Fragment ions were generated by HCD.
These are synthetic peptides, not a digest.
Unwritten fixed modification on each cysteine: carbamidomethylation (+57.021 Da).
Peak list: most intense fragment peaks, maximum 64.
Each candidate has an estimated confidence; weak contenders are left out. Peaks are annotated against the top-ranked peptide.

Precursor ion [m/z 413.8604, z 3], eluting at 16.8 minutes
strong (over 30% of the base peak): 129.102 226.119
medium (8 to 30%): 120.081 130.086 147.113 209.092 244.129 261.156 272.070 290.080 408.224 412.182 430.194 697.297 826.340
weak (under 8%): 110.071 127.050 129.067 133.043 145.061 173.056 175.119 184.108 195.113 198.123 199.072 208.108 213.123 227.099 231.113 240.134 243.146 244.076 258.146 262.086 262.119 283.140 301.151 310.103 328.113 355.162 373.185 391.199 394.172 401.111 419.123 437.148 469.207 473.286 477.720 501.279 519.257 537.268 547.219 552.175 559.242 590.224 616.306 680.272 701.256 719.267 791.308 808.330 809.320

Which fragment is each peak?
120.081 (F immonium), 129.102 (y1-H2O), 130.086 (y1-NH3), 133.043 (C(cam) immonium), 147.113 (y1), 243.146 (y2-H2O), 244.129 (y2-NH3), 258.146 (a3), 261.156 (y2), 301.151 (internal-GDK), 391.199 (y3-NH3), 401.111 (internal-ECE-H2O), 408.224 (y3), 419.123 (internal-ECE), 430.194 (internal-GDKE), 437.148 (internal-CEF), 469.207 (y7-NH3++), 477.720 (y7++), 519.257 (y4-H2O), 537.268 (y4), 547.219 (internal-KECE), 680.272 (y5-NH3), 697.297 (y5), 808.330 (y6-H2O), 809.320 (y6-NH3), 826.340 (y6)

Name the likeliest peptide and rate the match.
IGDKECEFNK - 0.99

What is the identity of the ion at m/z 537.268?
You are looking at y4 at m/z 537.268, which corresponds to the last 4 residues (EFNK), charge 1+.

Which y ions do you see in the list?
y1, y2, y3, y4, y5, y6 and y7.

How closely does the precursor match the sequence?
Error -0.6 ppm vs. calculated m/z 413.8607.